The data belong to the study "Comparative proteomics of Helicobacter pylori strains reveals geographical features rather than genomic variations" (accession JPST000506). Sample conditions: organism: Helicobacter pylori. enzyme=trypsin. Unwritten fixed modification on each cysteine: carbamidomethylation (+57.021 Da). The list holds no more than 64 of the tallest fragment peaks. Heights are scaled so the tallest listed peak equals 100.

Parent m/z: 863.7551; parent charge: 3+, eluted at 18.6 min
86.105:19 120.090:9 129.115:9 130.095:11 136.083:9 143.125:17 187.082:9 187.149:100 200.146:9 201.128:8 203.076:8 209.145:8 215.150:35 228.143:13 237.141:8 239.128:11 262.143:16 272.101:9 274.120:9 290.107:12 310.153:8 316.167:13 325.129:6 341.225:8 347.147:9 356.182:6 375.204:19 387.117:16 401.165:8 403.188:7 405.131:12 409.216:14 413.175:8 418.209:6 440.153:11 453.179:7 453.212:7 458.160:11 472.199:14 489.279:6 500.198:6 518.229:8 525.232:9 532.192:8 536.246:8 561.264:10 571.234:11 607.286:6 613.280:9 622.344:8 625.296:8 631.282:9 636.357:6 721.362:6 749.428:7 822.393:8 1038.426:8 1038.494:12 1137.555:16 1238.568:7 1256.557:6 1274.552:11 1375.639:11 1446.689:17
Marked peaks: y2 +DK at 262.143; y4 +NL at 489.279; y6 +TM at 721.362; y7 +T at 822.393; y9 +SE at 1038.494; y10 +V at 1137.555; y12 +TH at 1375.639; y13 +A at 1446.689; y7-NH3²⁺ at 403.188; a2 at 187.149
Best hit: TLADSSDILNIATHVSETTMNLDK
ID confidence: fairly confident, 90%
Close rivals: nothing close
PTMs: none | Monoisotopic mass: 2588.2640 Da | Cleavages seen: 8 of 23 | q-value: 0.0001 | From protein: HAMP domain-containing protein (EGW01_07330, A0A3N5CDI0) | Protein positions: 535-558 | Taxon: Helicobacter pylori | Precursor neutral mass: 2588.243 Da